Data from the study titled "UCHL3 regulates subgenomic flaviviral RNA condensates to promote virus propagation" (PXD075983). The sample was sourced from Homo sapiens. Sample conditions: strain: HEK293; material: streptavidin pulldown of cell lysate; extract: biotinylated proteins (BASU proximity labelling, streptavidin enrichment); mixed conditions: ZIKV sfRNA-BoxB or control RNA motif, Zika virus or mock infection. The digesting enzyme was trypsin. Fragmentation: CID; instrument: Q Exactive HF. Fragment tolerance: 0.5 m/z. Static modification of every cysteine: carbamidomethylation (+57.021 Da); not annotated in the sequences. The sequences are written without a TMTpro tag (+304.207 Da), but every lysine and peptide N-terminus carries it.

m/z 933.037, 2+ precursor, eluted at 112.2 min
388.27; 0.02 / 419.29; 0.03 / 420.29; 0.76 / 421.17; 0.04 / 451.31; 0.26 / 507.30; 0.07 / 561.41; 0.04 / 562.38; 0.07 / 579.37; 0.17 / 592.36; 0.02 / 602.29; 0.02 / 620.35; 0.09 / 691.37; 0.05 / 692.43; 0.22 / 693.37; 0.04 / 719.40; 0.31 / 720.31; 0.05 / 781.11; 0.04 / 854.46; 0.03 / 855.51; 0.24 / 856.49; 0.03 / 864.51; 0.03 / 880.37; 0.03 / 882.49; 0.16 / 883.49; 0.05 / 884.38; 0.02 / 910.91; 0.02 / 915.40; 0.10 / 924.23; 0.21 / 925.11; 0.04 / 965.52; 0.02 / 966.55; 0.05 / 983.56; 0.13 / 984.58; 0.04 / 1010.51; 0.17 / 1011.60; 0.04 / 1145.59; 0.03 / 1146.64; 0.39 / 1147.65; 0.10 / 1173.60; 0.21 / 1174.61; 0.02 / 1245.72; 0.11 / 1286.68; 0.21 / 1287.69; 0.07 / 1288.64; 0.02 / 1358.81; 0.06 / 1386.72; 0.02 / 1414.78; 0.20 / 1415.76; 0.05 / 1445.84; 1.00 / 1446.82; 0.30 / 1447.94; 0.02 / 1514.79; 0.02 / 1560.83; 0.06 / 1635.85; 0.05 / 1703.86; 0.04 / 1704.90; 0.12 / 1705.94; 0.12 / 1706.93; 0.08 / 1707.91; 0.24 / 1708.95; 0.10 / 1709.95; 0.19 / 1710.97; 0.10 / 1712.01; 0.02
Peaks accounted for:
451.31	y1 +K
579.37	y2 +Q
692.43	y3 +L
855.51	y4 +Y
983.56	y5 +Q
1146.64	y6 +Y
1245.72	y7 +V
1358.81	y8 +L
1445.84	y9 +S
420.29	b1 +D
507.30	b2 +S
620.35	b3 +L
719.40	b4 +V
882.49	b5 +Y
1010.51	b6 +Q
1173.60	b7 +Y
1286.68	b8 +L
1414.78	b9 +Q
561.41	y2-H2O
562.38	y2-NH3
965.52	y5-H2O
966.55	y5-NH3
602.29	b3-H2O
864.51	b5-H2O
592.36	a3
691.37	a4
854.46	a5
1145.59	a7
1386.72	a9
924.23	prec-H2O++
421.17	b1 M+1
693.37	y3 M+1
720.31	b4 M+1
856.49	y4 M+1
883.49	b5 M+1
984.58	y5 M+1
1011.60	b6 M+1
1147.65	y6 M+1
1174.61	b7 M+1
1287.69	b8 M+1
1415.76	b9 M+1
1446.82	y9 M+1
ID: DSLVYQYLQK
Posterior probability: 99%
Modifications: only the fixed ones; Intensity explained: 80%; Backbone bonds with an ion: 9 of 9; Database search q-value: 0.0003; From protein: NHL repeat-containing protein 2 (NHLRC2, Q8NBF2); Protein positions: 35-44; Taxon: Homo sapiens; Measured neutral mass: 1864.059 Da